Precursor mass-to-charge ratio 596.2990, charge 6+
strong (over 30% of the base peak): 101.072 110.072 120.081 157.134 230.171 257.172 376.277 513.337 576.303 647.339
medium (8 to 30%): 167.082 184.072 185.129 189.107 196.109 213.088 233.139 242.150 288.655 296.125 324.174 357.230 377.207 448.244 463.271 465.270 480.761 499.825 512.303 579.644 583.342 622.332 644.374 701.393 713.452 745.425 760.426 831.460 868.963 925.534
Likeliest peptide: (+229.16)-M(+15.99)AQALALQAGS(+79.97)PEDGAPPRGSESTPDSLHK(+229.16)
How sure: 85%
Alternative assignments: none found
Mass error: +3.3 ppm | Share of listed intensity explained: 73% | Protein: Liprin-alpha-3 (Ppfia3, P60469) | Location: 727-756 | Organism: Mus musculus | Observed mass: 3571.750 Da | Order taken from the database: L7-D14, G15-A16, P17-T24, P25-D26, S27-L28
Peak labels: 376.277 (y1), 513.337 (y2), 257.172 (y2++), 713.452 (y4), 357.230 (y4++), 925.534 (y6), 463.271 (y6++), 868.963 (y14++), 579.644 (y14+++), 622.332 (y16+++), 377.207 (b1), 448.244 (b2), 576.303 (b3), 647.339 (b4), 760.426 (b5), 831.460 (b6), 512.303 (b3-CH4SO), 583.342 (b4-CH4SO), 157.134 (int(AL-CO)), 185.129 (int(AL)), 213.088 (int(PD)), 242.150 (int(LQ)), 101.072 (Imm-Q), 110.072 (Imm-H), 230.171 (cleaved tag)

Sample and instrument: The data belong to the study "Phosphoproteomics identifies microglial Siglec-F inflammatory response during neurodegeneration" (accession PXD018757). The sample under study is from Mus musculus. Experimental condition: method: TMT labelled, phosphopeptide enrichment, LC-MS/MS. The sample was digested using trypsin. Fragmentation type: HCD.